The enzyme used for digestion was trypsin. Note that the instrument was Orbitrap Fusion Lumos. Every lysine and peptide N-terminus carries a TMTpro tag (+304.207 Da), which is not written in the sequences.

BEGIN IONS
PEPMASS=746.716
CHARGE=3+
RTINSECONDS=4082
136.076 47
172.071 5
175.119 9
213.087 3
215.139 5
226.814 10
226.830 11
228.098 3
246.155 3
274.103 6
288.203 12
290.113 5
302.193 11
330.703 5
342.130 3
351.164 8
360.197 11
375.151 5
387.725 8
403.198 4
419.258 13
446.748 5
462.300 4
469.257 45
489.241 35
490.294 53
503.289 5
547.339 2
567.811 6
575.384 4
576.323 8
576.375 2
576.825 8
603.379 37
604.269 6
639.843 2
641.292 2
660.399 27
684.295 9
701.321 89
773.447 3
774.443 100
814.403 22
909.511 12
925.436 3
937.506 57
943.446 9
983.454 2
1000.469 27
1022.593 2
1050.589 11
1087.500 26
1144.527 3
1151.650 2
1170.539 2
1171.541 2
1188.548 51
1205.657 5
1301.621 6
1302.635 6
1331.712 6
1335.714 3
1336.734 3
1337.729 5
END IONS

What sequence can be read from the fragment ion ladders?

At charge 3+, a precursor m/z of 746.716 gives a neutral mass of 2237.126 Da.

y ladder, starting at 19.018 for water plus a proton, read from the C-terminus:
y1 175.119: +156.101 = R
y2 246.155: +71.036 = A
y3 360.197: +114.042 = N
y4 489.241: +129.044 = E
y5 604.269: +115.028 = D
y6 701.321: +97.052 = P
y7 814.403: +113.082 = L/I
y8 943.446: +129.043 = E
y9 1000.469: +57.023 = G
y10 1087.500: +87.031 = S
y11 1188.548: +101.048 = T
y12 1301.621: +113.073 = L/I
The gap from the last y ion to the whole peptide (MH+) is 936.51, which corresponds to an open gap

b ions read from the N-terminal end; the starting point is a proton (1.007):
b1 419.258: +418.251 = N with the terminal +304.21
b2 490.294: +71.036 = A
b3 603.379: +113.085 = L/I
b4 660.399: +57.020 = G
b5 774.443: +114.044 = N
b6 937.506: +163.063 = Y
b7 1050.589: +113.083 = L/I

Matched to NAIGNYITSGELPDENAR, 2237.125 Da calc. The ladders do not distinguish L from I.

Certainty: firm
Interpreted peaks:
136.076 → immonium Y
172.071 → GN internal
175.119 → y1
213.087 → PD internal
215.139 → IT internal
246.155 → y2
274.103 → SGE internal
342.130 → PDE internal
351.164 → y6(2+)
360.197 → y3
375.151 → TSGE internal
419.258 → b1
462.300 → a2
489.241 → y4
490.294 → b2
575.384 → a3
603.379 → b3
604.269 → y5
660.399 → b4
684.295 → y6-NH3
701.321 → y6
774.443 → b5
814.403 → y7
909.511 → a6
925.436 → y8-H2O
937.506 → b6
943.446 → y8
1000.469 → y9
1022.593 → a7
1050.589 → b7
1087.500 → y10
1170.539 → y11-H2O
1171.541 → y11-H2O 13C
1188.548 → y11
1301.621 → y12
1302.635 → y12 13C